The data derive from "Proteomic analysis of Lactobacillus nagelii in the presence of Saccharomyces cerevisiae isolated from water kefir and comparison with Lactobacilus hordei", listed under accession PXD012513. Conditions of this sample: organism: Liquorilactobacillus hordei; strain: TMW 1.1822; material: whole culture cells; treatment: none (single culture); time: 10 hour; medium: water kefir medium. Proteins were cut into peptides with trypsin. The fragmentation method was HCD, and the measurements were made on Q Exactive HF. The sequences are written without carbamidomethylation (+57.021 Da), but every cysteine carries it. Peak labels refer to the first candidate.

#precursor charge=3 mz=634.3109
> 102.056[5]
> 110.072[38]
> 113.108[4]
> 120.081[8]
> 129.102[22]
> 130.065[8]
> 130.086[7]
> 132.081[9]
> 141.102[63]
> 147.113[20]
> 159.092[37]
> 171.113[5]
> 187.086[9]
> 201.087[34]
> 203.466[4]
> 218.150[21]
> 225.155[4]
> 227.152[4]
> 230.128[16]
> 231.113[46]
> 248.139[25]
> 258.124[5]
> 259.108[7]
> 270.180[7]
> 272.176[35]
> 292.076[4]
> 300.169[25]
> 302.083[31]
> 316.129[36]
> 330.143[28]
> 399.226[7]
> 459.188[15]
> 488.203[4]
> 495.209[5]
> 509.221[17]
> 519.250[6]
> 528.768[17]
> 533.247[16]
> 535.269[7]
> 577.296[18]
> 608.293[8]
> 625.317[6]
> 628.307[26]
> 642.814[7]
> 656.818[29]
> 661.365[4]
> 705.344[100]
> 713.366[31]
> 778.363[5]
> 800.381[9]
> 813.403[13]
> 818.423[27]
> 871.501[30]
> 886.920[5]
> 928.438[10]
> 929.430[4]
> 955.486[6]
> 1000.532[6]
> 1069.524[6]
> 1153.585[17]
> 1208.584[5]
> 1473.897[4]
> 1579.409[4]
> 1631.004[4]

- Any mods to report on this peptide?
  None.

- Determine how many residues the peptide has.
  It contains 16 residues.

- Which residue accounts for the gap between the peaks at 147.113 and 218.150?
  A gap of 71.037 fits alanine (A), residue mass 71.037.

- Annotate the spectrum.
  imm(E) (102.056), imm(H) (110.072), imm(F) (120.081), y1-H2O (129.102), y1-NH3 (130.086), y1 (147.113), imm(W) (159.092), internal LG (171.113), internal AE (201.087), y2 (218.150), a2 (248.139), b2-H2O (258.124), b2-NH3 (259.108), internal CM (292.076), b3-NH3 (330.143), b4-NH3 (459.188), internal PVCM (488.203), internal GWNH (495.209), y4 (509.221), b9-H2O^2+ (533.247), y9^2+ (535.269), y5 (608.293), y10^2+ (628.307), y11^2+ (656.818), y6 (705.344), y12^2+ (713.366), y14^2+ (813.403), y7 (818.423), y15^2+ (886.920), b8-H2O (928.438), b8-NH3 (929.430), y8 (955.486), y9 (1069.524)

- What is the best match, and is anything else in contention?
  QFAELGWNHLPVCMAK, probability 99%

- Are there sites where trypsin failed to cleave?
  The peptide contains none.

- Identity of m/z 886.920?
  For m/z 886.920, the assignment is y15^2+: the last 15 residues (FAELGWNHLPVCMAK), charge 2+.

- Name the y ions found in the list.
  y1, y2, y4, y5, y6, y7, y8, y9, y10, y11, y12, y14 and y15.

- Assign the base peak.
  m/z 705.344 corresponds to y6, i.e. the last 6 residues (PVCMAK), charge 1+.